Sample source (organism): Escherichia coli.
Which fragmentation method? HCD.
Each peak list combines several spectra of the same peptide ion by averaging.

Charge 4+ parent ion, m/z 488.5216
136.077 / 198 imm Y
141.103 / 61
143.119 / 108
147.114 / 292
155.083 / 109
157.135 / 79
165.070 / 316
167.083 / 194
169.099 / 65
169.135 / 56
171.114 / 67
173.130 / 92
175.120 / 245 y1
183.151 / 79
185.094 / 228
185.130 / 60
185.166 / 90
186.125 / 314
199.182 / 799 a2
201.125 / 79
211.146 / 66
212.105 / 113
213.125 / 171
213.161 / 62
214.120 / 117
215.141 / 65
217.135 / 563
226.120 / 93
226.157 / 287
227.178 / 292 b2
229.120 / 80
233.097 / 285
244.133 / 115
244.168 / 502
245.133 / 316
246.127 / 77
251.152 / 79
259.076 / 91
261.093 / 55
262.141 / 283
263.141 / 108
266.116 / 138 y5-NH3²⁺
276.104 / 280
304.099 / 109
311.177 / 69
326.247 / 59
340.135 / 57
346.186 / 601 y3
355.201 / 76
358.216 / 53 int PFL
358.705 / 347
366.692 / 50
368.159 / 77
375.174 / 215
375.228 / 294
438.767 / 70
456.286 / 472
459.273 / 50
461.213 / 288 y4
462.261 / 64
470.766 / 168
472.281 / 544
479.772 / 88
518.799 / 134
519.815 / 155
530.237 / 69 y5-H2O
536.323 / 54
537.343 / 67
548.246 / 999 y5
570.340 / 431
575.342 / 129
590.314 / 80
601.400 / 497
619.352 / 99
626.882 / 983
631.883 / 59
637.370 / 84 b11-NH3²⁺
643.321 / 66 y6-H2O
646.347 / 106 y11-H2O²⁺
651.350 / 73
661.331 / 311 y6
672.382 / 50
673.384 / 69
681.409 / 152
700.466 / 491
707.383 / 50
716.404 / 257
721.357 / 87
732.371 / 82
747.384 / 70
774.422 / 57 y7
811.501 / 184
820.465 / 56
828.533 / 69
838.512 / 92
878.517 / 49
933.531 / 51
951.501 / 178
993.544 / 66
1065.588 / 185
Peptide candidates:
#1 IIADKTKYPFLLSN(deam)GNR - 99%
Modified residues: deamidation on N14
Elemental formula: C89H143N23O26
Monoisotopic mass: 1950.0575 Da
Intensity explained: 24%
Bond coverage: 7 of 16
Order not shown by the fragments: A3-F10, G15-N16